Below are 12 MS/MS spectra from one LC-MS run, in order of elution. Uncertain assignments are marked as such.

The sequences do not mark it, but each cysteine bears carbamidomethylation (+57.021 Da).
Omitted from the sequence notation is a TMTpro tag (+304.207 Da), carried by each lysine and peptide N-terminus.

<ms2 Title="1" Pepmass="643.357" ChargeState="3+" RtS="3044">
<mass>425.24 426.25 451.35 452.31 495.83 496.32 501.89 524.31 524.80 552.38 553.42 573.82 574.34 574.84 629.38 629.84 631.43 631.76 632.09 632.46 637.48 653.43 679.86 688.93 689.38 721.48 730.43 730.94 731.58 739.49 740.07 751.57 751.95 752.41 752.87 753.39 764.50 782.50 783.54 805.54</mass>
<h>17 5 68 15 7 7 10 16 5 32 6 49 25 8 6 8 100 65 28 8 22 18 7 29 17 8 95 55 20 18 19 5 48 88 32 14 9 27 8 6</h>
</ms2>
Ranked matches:
- ADGSAVNAGVETTK | highly likely, 90%
Assigned peaks: 451.35 [y1] | 552.38 [y2] | 653.43 [y3] | 782.50 [y4] | 805.54 [b6] | 495.83 [b8^2] | 524.31 [b9^2] | 573.82 [b10^2] | 688.93 [b12^2] | 739.49 [b13^2] | 764.50 [y4-H2O] | 629.38 [b11-H2O^2] | 730.43 [b13-H2O^2] | 637.48 [p-H2O^3] | 452.31 [y1 isotope] | 553.42 [y2 isotope] | 783.54 [y4 isotope]

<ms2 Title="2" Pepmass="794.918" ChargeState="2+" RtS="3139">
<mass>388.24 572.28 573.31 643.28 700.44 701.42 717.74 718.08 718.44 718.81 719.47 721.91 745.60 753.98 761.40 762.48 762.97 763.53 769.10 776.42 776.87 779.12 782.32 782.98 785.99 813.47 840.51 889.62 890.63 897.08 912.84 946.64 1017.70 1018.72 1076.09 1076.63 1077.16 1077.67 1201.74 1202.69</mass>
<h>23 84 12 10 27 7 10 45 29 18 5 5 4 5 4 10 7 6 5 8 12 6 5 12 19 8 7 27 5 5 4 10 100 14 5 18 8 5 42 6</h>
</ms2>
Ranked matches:
- AQGSGALGAPSPGSGA | highly likely, 90%
Assigned peaks: 388.24 [y5] | 572.28 [y7] | 643.28 [y8] | 700.44 [y9] | 813.47 [y10] | 776.42 [b6] | 889.62 [b7] | 946.64 [b8] | 1017.70 [b9] | 1201.74 [b11] | 785.99 [p-H2O^2] | 573.31 [y7 isotope] | 701.42 [y9 isotope] | 890.63 [b7 isotope] | 1018.72 [b9 isotope] | 1202.69 [b11 isotope]

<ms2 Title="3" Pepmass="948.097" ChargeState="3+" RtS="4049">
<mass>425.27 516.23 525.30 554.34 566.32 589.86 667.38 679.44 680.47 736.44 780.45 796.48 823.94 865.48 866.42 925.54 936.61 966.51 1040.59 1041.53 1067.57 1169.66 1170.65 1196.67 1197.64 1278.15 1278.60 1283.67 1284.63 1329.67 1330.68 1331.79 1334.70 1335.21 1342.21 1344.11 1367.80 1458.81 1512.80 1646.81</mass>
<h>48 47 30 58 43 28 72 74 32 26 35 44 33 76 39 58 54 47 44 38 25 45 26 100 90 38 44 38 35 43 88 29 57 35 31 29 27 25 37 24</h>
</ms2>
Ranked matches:
- TCIGETTESTQ[+0.9840]CEDEELEHLR | more likely than not, 80%
Assigned peaks: 425.27 [y3] | 554.34 [y4] | 667.38 [y5] | 796.48 [y6] | 925.54 [y7] | 1040.59 [y8] | 1169.66 [y9] | 1329.67 [y10] | 1458.81 [y11] | 780.45 [y12^2] | 1646.81 [y13] | 823.94 [y13^2] | 566.32 [b2] | 679.44 [b3] | 736.44 [b4] | 865.48 [b5] | 966.51 [b6] | 1067.57 [b7] | 1196.67 [b8] | 1283.67 [b9] | 1278.15 [b19^2] | 1334.70 [b20^2] | 589.86 [b8-H2O^2] | 680.47 [b3 isotope] | 866.42 [b5 isotope] | 1170.65 [y9 isotope] | 1197.64 [b8 isotope] | 1284.63 [b9 isotope]

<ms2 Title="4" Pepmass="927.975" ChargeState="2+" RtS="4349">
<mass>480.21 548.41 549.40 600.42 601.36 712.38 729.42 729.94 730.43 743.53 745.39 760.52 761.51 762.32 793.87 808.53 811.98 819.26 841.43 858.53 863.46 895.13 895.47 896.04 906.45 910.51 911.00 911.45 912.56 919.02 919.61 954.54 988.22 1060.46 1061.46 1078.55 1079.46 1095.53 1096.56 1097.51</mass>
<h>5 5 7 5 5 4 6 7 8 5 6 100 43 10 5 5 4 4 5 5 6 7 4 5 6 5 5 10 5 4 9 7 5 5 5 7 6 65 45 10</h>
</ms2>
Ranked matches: not identified

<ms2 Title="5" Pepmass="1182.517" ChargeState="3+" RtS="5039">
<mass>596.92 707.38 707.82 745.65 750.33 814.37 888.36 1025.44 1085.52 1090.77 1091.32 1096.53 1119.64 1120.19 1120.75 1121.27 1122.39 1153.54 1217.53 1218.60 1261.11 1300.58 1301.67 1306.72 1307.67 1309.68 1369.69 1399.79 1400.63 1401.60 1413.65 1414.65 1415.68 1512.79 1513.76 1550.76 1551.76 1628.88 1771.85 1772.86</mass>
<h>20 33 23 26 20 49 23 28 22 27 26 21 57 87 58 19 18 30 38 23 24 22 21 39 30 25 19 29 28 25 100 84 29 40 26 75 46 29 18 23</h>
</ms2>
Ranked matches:
- EGCVCDAGFVLSGDTCVPVGQCGCLHDDR selected as M+1 | more likely than not, 65%
- EGCVCDAGFVLSGDTCVPVGQ[+0.9840]CGCLHDDR | less likely, 15%
Assigned peaks (best match): 1217.53 [y10] | 1413.65 [y12] | 707.38 [y12^2] | 750.33 [b4] | 1025.44 [b6] | 1096.53 [b7] | 1153.54 [b8] | 1300.58 [b9] | 1399.79 [b10] | 1771.85 [b14] | 1512.79 [b11 or y13] | 1218.60 [y10 isotope] | 1301.67 [b9 isotope] | 1400.63 [b10 isotope] | 1414.65 [y12 isotope] | 1772.86 [b14 isotope]

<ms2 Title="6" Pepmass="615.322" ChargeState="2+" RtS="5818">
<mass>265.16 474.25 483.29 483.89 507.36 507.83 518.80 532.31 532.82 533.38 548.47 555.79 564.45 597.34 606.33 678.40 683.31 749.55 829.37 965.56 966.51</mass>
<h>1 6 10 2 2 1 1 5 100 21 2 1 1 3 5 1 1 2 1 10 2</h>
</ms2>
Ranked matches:
- EIMASEVF | highly likely, 90%
Assigned peaks: 265.16 [y2] | 678.40 [b3] | 965.56 [b6] | 606.33 [p-H2O^2] | 966.51 [b6 isotope]

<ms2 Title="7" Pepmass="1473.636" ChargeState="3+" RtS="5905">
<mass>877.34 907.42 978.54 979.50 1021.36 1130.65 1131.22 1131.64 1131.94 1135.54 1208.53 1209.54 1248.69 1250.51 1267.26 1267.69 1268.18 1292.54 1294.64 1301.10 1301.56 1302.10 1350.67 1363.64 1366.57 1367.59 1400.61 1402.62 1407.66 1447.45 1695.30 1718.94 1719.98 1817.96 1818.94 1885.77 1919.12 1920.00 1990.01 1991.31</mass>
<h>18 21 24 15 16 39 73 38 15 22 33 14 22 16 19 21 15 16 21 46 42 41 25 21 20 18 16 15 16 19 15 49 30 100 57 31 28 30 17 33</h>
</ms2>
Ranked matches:
- CDPTEVELDN[+0.9840]QIVTATQSNICDEDSATETCYTYDR | less likely, 20%
- CDPTEVELDNQ[+0.9840]IVTATQSNICDEDSATETCYTYDR | less likely, 15%
- CDPTEVELDNQIVTATQSN[+0.9840]ICDEDSATETCYTYDR | less likely, 15%
- CDPTEVELDNQIVTATQSNICDEDSATETCYTYDR selected as M+1 | less likely, 15%
Assigned peaks (best match): 877.34 [y6] | 978.54 [y7] | 1208.53 [y9] | 1366.57 [y11] | 1885.77 [y15] | 1250.51 [y21^2] | 1301.10 [y22^2] | 1350.67 [y23^2] | 907.42 [b5] | 1135.54 [b7] | 1248.69 [b8] | 1363.64 [b9] | 1267.69 [b20^2] | 979.50 [y7 isotope] | 1209.54 [y9 isotope] | 1367.59 [y11 isotope]

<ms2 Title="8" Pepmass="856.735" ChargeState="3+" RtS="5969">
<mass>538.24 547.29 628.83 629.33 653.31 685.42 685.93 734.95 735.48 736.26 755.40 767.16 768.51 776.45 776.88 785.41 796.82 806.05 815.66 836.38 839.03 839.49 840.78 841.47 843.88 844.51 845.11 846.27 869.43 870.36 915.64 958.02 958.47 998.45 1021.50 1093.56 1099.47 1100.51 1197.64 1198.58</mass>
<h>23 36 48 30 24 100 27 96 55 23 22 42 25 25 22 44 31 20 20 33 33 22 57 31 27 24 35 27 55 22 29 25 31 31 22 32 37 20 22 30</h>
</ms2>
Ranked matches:
- NNSDQMVYIVTEDTDDFTR selected as M+1 | highly likely, 90%
Assigned peaks: 538.24 [y4] | 653.31 [y5] | 869.43 [y7] | 998.45 [y8] | 1099.47 [y9] | 1198.58 [y10] | 1093.56 [b7] | 685.42 [b9^2] | 734.95 [b10^2] | 785.41 [b11^2] | 958.02 [b14^2] | 843.88 [y14-H2O^2] | 776.45 [b11-H2O^2] | 870.36 [y7 isotope] | 1100.51 [y9 isotope]

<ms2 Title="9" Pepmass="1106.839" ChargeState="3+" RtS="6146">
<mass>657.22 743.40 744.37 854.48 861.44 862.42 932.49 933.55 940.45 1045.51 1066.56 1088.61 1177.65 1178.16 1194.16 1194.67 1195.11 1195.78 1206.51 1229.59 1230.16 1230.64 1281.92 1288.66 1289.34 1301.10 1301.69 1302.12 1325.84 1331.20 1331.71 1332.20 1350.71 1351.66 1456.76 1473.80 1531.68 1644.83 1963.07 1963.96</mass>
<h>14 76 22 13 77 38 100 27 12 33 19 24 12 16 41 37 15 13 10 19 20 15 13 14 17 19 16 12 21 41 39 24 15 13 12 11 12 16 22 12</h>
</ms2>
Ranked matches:
- M[+15.9949]YQPPEPFYDVDCPDVIAPVCASN[+0.9840]GR | more likely than not, 75%
Assigned peaks: 861.44 [y8] | 932.49 [y9] | 1045.51 [y10] | 1288.66 [y23^2] | 743.40 [b3] | 1066.56 [b6] | 1473.80 [b9] | 1194.16 [b17^2] | 1229.59 [b18^2] | 1456.76 [b9-NH3] | 744.37 [b3 isotope] | 862.42 [y8 isotope] | 933.55 [y9 isotope]

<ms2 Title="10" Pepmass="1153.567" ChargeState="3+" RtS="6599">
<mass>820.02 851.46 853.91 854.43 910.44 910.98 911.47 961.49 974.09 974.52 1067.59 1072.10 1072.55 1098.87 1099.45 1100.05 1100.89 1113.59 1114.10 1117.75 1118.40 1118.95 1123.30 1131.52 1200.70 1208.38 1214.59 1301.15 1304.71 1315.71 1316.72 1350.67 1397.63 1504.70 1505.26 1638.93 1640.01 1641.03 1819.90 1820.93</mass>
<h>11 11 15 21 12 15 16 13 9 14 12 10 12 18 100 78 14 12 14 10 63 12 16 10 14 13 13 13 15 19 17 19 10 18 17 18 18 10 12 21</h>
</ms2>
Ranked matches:
- EHEEN[+0.9840]QEDFDELPLLTFTDGEDVK | about even, 40%
- EHEENQ[+0.9840]EDFDELPLLTFTDGEDVK | less likely, 30%
- EHEENQEDFDELPLLTFTDGEDVK selected as M+1 | less likely, 10%
Assigned peaks (best match): 851.46 [y5] | 1067.59 [y7] | 1214.59 [y8] | 1315.71 [y9] | 1638.93 [y12] | 820.02 [y12^2] | 1072.10 [y16^2] | 854.43 [b11^2] | 1820.93 [b12] | 910.98 [b12^2] | 1123.30 [b16^2] | 1304.71 [b19^2] | 1397.63 [b21^2] | 1114.10 [b16-H2O^2] | 1072.55 [b6 or b15^2] | 1640.01 [y12 isotope]

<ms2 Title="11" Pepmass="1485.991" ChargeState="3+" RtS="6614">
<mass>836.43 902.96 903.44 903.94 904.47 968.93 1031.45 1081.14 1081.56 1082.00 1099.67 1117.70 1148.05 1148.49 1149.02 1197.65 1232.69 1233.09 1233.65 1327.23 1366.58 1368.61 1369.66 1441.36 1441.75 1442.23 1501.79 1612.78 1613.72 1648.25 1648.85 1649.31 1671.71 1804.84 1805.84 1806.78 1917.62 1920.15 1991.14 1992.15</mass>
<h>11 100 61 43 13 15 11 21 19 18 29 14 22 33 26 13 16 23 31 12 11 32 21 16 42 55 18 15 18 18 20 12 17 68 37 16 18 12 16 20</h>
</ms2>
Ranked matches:
- LGLGIDEDDPTADDTSAAVTEEMPPLEGDDDTSRMEEVD selected as M+1 | less likely, 35%
Assigned peaks: 1081.56 [y9] | 1368.61 [y12] | 1804.84 [y16] | 902.96 [y16^2] | 1148.05 [y20^2] | 1197.65 [y21^2] | 1233.09 [y22^2] | 1117.70 [b8] | 1232.69 [b9] | 1501.79 [b12] | 1081.14 [b19^2] | 1917.62 [b34^2] | 1099.67 [b8-H2O] | 1991.14 [y37^2 or b17] | 1369.66 [y12 isotope] | 1805.84 [y16 isotope]

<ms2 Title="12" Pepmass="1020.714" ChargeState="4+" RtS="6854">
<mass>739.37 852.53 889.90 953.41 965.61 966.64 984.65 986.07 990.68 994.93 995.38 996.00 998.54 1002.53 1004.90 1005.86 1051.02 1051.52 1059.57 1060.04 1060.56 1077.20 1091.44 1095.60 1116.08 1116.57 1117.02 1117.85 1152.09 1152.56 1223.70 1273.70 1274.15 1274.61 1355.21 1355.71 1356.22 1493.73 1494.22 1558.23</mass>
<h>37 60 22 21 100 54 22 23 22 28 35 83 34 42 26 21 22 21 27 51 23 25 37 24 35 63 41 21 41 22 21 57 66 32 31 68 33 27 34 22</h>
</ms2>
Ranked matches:
- AEAYLIEEM[+15.9949]YDEAIQDYETAQ[+0.9840]EHNENDQQIR | less likely, 15%
- AEAYLIEEM[+15.9949]YDEAIQDYETAQEHNEN[+0.9840]DQQIR | less likely, 15%
- AEAYLIEEM[+15.9949]YDEAIQ[+0.9840]DYETAQEHNENDQQIR | less likely, 15%
- AEAYLIEEM[+15.9949]YDEAIQDYETAQEHN[+0.9840]ENDQQIR | less likely, 10%
Assigned peaks (best match): 996.00 [y16^2] | 1060.04 [y17^2] | 1116.57 [y18^2] | 1152.09 [y19^2] | 1274.15 [y21^2] | 1355.71 [y22^2] | 953.41 [y23^3] | 1493.73 [y24^2] | 1558.23 [y25^2] | 1077.20 [y26^3] | 739.37 [b4] | 852.53 [b5] | 965.61 [b6] | 1223.70 [b8] | 1051.02 [y17-H2O^2] | 966.64 [b6 isotope]

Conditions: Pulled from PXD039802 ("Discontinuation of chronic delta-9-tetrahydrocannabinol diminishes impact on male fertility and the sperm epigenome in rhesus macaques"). The sample originates from Macaca mulatta. Conditions of this sample: run type: fraction series; material: seminal fluid; mixed conditions: pre-THC, moderate THC, heavy THC and post-discontinuation samples plus pooled reference. Proteins were subjected to digestion with trypsin. Spectra were acquired on Orbitrap Fusion. Fragment masses are of low resolution, good to about 0.5 m/z.